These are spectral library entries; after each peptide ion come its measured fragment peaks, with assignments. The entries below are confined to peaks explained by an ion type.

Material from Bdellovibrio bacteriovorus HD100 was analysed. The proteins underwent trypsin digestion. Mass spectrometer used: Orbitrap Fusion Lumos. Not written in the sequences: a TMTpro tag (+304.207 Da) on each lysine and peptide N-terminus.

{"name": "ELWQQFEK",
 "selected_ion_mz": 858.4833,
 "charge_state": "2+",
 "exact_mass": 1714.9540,
 "ms2": [[305.214,36.1,"tag ion"],[406.262,31.9,"a(1)"],[434.256,99.9,"b(1)"],[451.319,100.0,"y(1)"],[519.348,27.0,"a(2)"],[547.342,68.5,"b(2)"],[580.363,27.9,"y(2)"],[705.427,29.1,"a(3)"],[727.430,54.2,"y(3)"],[733.418,37.5,"b(3)"],[849.962,27.3,"parent-NH3(2+)"],[855.490,44.4,"y(4)"],[861.479,49.7,"b(4)"],[965.530,12.8,"y(5)-H2O"],[966.536,13.8,"y(5)-H2O 13C"],[983.548,54.1,"y(5)"],[989.535,42.0,"b(5)"],[1136.611,32.4,"b(6)"],[1169.623,44.4,"y(6)"],[1265.650,37.9,"b(7)"]]}
Assignment confidence: 99%

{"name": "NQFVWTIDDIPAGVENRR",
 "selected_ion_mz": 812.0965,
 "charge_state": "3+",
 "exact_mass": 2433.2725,
 "ms2": [[159.091,20.7,"imm. W"],[223.134,10.6,"y(3)(2+)"],[288.133,4.5,"int WT"],[305.213,6.9,"tag ion"],[344.143,5.5,"int IDD"],[419.257,12.5,"b(1)"],[441.232,14.3,"y(8)-NH3(2+)"],[445.189,6.3,"int TIDD"],[445.260,8.3,"y(3)"],[449.745,65.0,"y(8)(2+)"],[497.773,6.4,"y(9)-NH3(2+)"],[506.287,100.0,"y(9)(2+)"],[547.312,28.5,"b(2)"],[563.800,33.5,"y(10)(2+)"],[621.309,4.7,"y(11)(2+)"],[666.385,8.7,"a(3)"],[694.382,45.6,"b(3)"],[713.364,8.5,"y(6)-NH3"],[765.450,9.0,"a(4)"],[784.407,17.9,"y(7)-NH3"],[793.451,72.7,"b(4)"],[881.456,40.1,"y(8)-NH3"],[898.483,40.7,"y(8)"],[979.532,16.2,"b(5)"],[993.546,3.8,"y(9)-H2O"],[994.531,8.3,"y(9)-NH3"],[1011.567,27.3,"y(9)"],[1062.555,8.9,"b(6)-H2O"],[1080.576,11.7,"b(6)"],[1126.587,13.6,"y(10)"],[1224.581,9.0,"y(11)-NH3"],[1241.610,7.8,"y(11)"],[1308.675,6.5,"b(8)"],[1337.668,4.7,"y(12)-NH3"],[1423.710,17.1,"b(9)"],[1438.716,6.5,"y(13)-NH3"],[1624.798,4.2,"y(14)-NH3"],[1625.788,4.7,"y(14)-NH3 13C"]]}
Assignment confidence: 99%

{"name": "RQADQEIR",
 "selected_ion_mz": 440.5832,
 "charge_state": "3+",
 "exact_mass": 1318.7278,
 "ms2": [[175.119,54.4,"y(1)"],[231.161,12.6,"b(1)(2+)"],[271.176,12.9,"y(2)-NH3"],[286.677,10.3,"b(2)-NH3(2+)"],[288.203,100.0,"y(2)"],[295.190,7.0,"b(2)(2+)"],[305.214,9.5,"tag ion"],[388.222,78.2,"b(4)(2+)"],[417.245,11.5,"y(3)"],[452.252,32.9,"b(5)(2+)"],[461.313,10.2,"b(1)"],[516.773,75.3,"b(6)(2+)"],[545.304,82.6,"y(4)"],[643.382,6.9,"b(3)-NH3"],[660.331,23.7,"y(5)"],[731.364,27.9,"y(6)"],[758.410,7.4,"b(4)-NH3"],[842.401,8.6,"y(7)-NH3"],[859.425,31.2,"y(7)"]]}
Assignment confidence: 99%

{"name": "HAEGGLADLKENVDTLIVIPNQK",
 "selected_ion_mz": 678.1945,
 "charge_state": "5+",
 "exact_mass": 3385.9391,
 "ms2": [[212.103,13.4,"int PN"],[214.118,2.6,"int NV"],[217.082,3.8,"int DT"],[226.082,2.9,"int EN-H2O"],[244.093,3.9,"int EN"],[305.214,9.2,"tag ion"],[321.680,5.0,"b(3)(2+)"],[340.161,4.7,"int PNQ"],[378.699,29.1,"b(5)(2+)"],[387.227,12.4,"y(4)-NH3(2+)"],[395.740,75.0,"y(4)(2+)"],[435.243,35.2,"b(6)(2+)"],[451.319,37.6,"y(1)"],[452.282,8.0,"y(5)(2+)"],[470.761,30.6,"b(7)(2+)"],[528.274,67.8,"b(8)(2+)"],[534.314,66.2,"b(10)(3+)"],[577.328,43.9,"b(11)(3+)"],[579.377,24.6,"y(2)"],[584.817,22.0,"b(9)(2+)"],[615.342,45.1,"b(12)(3+)"],[648.365,69.9,"b(13)(3+)"],[686.708,23.7,"b(14)(3+)"],[693.420,18.7,"y(3)"],[720.390,28.7,"b(15)(3+)"],[773.445,10.0,"y(4)-NH3"],[790.472,100.0,"y(4)"],[800.967,28.3,"b(10)(2+)"],[865.489,15.3,"b(11)(2+)"],[869.482,6.8,"b(6)"],[903.552,5.0,"y(5)"],[922.514,6.3,"b(12)(2+)"],[940.516,6.1,"b(7)"],[972.046,7.1,"b(13)(2+)"],[1029.557,7.3,"b(14)(2+)"],[1055.541,7.2,"b(8)"],[1071.072,9.7,"b(15)-H2O(2+)"],[1080.082,7.8,"b(15)(2+)"],[1127.623,2.6,"b(16)-H2O(2+)"],[1136.626,10.8,"b(16)(2+)"],[1193.163,3.2,"b(17)(2+)"]]}
Assignment confidence: 99%

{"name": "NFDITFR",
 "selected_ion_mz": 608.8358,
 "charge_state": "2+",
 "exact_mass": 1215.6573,
 "ms2": [[175.119,31.8,"y(1)"],[305.160,15.3,"y(2)-NH3"],[305.215,4.4,"tag ion"],[322.187,10.4,"y(2)"],[406.207,7.5,"y(3)-NH3"],[419.256,16.7,"b(1)"],[423.234,9.6,"y(3)"],[518.309,5.3,"y(4)-H2O"],[536.318,100.0,"y(4)"],[566.323,9.2,"b(2)"],[600.324,3.8,"parent-NH3(2+)"],[634.317,5.9,"y(5)-NH3"],[651.344,7.0,"y(5)"],[681.352,75.0,"b(3)"],[794.435,15.9,"b(4)"],[798.407,8.6,"y(6)"],[877.473,4.9,"b(5)-H2O"],[895.490,10.8,"b(5)"]]}
Assignment confidence: 99%